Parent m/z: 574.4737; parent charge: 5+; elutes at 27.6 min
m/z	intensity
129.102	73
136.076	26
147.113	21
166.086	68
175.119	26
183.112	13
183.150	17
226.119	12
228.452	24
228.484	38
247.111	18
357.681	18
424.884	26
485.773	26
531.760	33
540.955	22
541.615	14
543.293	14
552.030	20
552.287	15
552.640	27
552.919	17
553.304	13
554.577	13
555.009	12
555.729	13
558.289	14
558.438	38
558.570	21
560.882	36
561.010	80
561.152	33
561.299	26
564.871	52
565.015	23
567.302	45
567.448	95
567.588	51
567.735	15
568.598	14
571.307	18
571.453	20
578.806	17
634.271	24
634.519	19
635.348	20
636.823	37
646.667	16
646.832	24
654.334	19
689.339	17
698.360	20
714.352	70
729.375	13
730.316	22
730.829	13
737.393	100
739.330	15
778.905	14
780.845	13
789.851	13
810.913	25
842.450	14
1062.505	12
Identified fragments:
- y1 +K, 147.113
- y10, 1062.505
- y10++, 531.760
- y12++ +PL, 636.823
- y12+++, 424.884
- y1-H2O, 129.102
- b13-H2O++, 739.330
- b14-H2O++, 789.851
Potential peptides: {"IREEELCHHSSSSTPLAADKESQGEK": 0.60}
Observed mass: 2867.332 Da

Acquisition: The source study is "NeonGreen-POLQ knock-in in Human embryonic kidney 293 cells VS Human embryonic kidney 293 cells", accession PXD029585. Organism: Homo sapiens. Recorded for this sample: strain: HEK-293T; material: nuclear extract; extract: mNeonGreen-Trap immunoprecipitation. The enzyme used for digestion was trypsin. Instrument: Orbitrap Exploris 480, HCD.